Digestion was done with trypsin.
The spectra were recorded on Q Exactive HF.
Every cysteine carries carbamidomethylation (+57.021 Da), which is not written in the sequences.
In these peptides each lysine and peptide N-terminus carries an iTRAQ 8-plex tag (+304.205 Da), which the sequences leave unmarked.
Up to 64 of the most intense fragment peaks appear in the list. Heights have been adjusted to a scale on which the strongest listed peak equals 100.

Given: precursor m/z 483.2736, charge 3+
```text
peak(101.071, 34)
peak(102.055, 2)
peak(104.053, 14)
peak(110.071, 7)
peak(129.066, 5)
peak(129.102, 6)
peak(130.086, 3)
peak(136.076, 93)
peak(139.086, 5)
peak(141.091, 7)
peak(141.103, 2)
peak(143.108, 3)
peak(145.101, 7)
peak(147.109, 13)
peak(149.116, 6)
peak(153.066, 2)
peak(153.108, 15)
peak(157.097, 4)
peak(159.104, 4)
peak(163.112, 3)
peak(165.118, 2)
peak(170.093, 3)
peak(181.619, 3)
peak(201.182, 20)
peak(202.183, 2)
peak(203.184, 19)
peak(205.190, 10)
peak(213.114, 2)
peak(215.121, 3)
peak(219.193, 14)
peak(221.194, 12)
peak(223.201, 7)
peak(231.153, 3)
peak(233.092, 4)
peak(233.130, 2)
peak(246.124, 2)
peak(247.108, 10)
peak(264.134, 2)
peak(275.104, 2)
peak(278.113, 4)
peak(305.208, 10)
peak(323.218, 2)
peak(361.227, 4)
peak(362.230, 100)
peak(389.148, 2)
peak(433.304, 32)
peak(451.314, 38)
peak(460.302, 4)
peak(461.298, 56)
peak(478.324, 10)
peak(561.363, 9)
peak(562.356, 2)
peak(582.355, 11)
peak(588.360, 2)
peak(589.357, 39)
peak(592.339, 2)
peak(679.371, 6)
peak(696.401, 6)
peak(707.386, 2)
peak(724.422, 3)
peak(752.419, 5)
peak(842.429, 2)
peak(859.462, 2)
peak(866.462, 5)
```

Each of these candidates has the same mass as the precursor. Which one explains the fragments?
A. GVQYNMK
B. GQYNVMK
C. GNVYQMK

A, sequence GVQYNMK. Matches among the b and y ions: 9 for A, 4 for B and 4 for C.

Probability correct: 99%
Fragment matches:
362.230 → b1
136.076 → imm. Y
461.298 → b2
589.357 → b3
451.314 → y1
101.071 → imm. Q
433.304 → a2
104.053 → imm. M
582.355 → y2
305.208 → intact tag
561.363 → a3
679.371 → y3-NH3
696.401 → y3
752.419 → b4
866.462 → b5
278.113 → int YN
724.422 → a4
859.462 → y4
842.429 → y4-NH3